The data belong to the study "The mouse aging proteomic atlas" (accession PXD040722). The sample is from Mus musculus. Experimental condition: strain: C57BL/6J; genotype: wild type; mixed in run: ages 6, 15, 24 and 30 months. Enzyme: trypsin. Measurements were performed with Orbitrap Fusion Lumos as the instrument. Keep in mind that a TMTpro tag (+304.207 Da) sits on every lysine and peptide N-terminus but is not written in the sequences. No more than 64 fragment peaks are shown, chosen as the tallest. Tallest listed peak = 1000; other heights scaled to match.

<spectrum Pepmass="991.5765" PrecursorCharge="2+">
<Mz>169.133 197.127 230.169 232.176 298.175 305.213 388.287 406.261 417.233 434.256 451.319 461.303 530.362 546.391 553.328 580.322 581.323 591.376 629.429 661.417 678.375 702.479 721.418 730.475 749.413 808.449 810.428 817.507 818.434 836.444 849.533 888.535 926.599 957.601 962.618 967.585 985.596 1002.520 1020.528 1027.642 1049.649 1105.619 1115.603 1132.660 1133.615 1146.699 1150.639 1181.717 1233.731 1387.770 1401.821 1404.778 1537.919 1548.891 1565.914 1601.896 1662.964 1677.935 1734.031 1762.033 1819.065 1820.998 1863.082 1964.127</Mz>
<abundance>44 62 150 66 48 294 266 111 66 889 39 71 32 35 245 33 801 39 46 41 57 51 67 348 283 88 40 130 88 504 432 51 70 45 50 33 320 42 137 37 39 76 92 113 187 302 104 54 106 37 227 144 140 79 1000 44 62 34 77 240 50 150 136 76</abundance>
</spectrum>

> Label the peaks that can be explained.
m/z 417.233: y4
m/z 849.533: y5
m/z 962.618: y6
m/z 1049.649: y7
m/z 1146.699: y8
m/z 1233.731: y9
m/z 1401.821: y11
m/z 1548.891: y12
m/z 434.256: b1
m/z 581.323: b2
m/z 678.375: b3
m/z 749.413: b4
m/z 836.444: b5
m/z 1020.528: b7
m/z 1133.615: b8
m/z 1565.914: b9
m/z 1662.964: b10
m/z 1762.033: b11
m/z 1863.082: b12
m/z 818.434: b5-18
m/z 1002.520: b7-18
m/z 1115.603: b8-18
m/z 406.261: a1
m/z 553.328: a2
m/z 721.418: a4
m/z 808.449: a5
m/z 1105.619: a8
m/z 1537.919: a9
m/z 1734.031: a11
m/z 169.133: internal-PV-28
m/z 197.127: internal-PV
m/z 298.175: internal-PSI
m/z 530.362: internal-KP
m/z 546.391: internal-IK
m/z 629.429: internal-KPV
m/z 730.475: internal-PSIK
m/z 926.599: internal-PSIKPV
m/z 305.213: whole tag

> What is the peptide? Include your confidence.
EFPASPSIKPVTT
Chance of being right: 0.99

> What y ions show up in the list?
y4, y5, y6, y7, y8, y9, y11 and y12.